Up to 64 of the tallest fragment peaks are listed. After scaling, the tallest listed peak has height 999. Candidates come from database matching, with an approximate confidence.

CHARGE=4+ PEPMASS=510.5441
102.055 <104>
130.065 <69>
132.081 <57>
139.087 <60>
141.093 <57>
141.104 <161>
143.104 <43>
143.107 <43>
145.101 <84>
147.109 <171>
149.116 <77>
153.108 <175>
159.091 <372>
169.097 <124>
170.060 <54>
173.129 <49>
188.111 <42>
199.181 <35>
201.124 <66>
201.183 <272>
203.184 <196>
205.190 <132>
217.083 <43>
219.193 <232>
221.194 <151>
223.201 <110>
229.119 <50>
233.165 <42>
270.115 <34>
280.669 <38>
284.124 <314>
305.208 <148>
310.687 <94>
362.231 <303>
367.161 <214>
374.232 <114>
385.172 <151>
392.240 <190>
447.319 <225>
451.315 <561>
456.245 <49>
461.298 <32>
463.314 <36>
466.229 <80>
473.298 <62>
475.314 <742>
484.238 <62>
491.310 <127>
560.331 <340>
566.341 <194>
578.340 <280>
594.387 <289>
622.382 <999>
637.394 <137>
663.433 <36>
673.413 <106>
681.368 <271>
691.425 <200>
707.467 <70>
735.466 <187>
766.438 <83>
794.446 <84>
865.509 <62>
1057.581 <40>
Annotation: 451.315 = y(1) | 159.091 = Imm-W | 560.331 = b(3)-18 | 284.124 = PAD internal | 578.340 = b(3) | 691.425 = b(4) | 392.240 = b(1) | 385.172 = PADT internal | 305.208 = cleaved tag | 637.394 = y(2) | 491.310 = b(2) | 673.413 = b(4)-18 | 102.055 = Imm-E | 310.687 = y(2)-17^2 | 766.438 = y(3) | 473.298 = b(2)-18 | 865.509 = y(4) | 484.238 = PADTV internal | 1057.581 = b(8)-18 | 663.433 = a(4) | 463.314 = a(2)
Assignment: [+304.2054]-SVSLPADTVVEWK[+304.2054] (confident, 99%)
Molecular formula: C79[13C]14H151N21[15N]2O27
Intensity explained: 35%
Cleavages seen: 8 of 12
Stretches of unproven order: P5-V9

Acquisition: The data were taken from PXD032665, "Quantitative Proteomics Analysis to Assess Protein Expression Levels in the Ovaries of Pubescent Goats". Origin (species): Capra hircus. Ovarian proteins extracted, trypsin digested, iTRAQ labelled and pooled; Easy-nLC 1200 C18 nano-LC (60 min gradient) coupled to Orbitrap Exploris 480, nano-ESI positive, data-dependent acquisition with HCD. Digestion: trypsin.